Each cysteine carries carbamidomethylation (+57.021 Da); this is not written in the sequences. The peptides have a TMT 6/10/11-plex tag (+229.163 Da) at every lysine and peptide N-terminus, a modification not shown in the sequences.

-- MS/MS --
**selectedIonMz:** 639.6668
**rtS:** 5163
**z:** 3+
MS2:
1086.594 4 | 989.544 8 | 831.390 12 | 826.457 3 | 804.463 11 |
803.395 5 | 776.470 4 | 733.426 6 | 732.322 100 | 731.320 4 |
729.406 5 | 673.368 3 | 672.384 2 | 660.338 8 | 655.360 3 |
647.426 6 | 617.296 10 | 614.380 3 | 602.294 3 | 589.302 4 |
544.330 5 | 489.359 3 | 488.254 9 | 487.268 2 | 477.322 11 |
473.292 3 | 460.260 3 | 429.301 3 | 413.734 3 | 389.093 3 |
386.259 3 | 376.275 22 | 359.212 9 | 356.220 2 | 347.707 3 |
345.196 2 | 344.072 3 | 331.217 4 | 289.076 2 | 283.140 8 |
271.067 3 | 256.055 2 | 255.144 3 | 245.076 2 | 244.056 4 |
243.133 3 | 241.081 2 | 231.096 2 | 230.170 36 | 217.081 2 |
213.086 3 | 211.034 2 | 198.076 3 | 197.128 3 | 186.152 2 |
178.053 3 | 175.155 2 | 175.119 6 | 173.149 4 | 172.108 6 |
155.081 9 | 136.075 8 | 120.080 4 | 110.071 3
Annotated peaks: 733.426: y4, 804.463: y5 +A, 989.544: y7 +GQ, 1086.594: y8 +P, 359.212: b1 +E, 488.254: b2 +E, 617.296: b3 +E, 732.322: b4 +D, 831.390: b5 +V, 243.133: y2-H2O, 331.217: a1, 460.260: a2, 589.302: a3, 803.395: a5, 155.081: PG internal, 197.128: VP internal, 217.081: ED-CO internal, 245.076: ED internal, 283.140: PGQ internal, 429.301: AK internal, 473.292: KD internal, 544.330: AKD internal, 614.380: GQAK internal, 672.384: QAKD internal, 673.368: AKDE internal, 826.457: PGQAKD internal, 230.170: cleaved tag
Call: EEEDVPGQAKDEL 99%
Mods: only the fixed ones
Error: +0.3 ppm
Backbone bonds with an ion: 8 of 12
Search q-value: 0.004
Precursor neutral mass: 1915.979 Da
Order not shown by the fragments: G7-Q8, K10-L13

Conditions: In terms of species, the sample is from Homo sapiens. The digesting enzyme was trypsin. Recorded on Q Exactive.